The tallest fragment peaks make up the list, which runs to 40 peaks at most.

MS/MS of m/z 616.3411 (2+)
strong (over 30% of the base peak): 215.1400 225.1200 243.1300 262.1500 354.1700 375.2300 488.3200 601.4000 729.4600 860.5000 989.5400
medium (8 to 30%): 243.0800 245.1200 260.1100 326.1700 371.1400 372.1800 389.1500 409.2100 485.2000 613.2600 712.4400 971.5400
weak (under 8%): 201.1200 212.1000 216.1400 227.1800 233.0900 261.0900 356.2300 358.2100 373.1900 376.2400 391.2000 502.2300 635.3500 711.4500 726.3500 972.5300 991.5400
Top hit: ELEMQLLLSR (prob. 99%)
Elemental formula: C53H94N14O17S
Cleavages seen: 7 of 9
Neutral mass: 1230.668 Da
Termini: one end was not made by the enzyme
Matched peaks: 215.1400 = a2, 225.1200 = b2-18, 243.0800 = internal EM-18, 243.1300 = b2, 245.1200 = y2-17, 261.0900 = internal EM, 262.1500 = y2, 356.2300 = y6-18^2+, 358.2100 = y3-17, 371.1400 = internal EMQ-18, 373.1900 = internal MQL, 375.2300 = y3, 389.1500 = internal EMQ, 485.2000 = b4-18, 488.3200 = y4, 502.2300 = internal LEMQ, 601.4000 = y5, 613.2600 = b5-18, 711.4500 = y6-18, 712.4400 = y6-17, 726.3500 = b6-18, 729.4600 = y6, 860.5000 = y7, 971.5400 = y8-18, 989.5400 = y8

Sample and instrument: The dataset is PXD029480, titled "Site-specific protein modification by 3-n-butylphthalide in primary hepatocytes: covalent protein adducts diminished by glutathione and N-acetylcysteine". Derived from Rattus norvegicus. The peptides come from proteins digested with trypsin. Spectra from Q Exactive HF-X.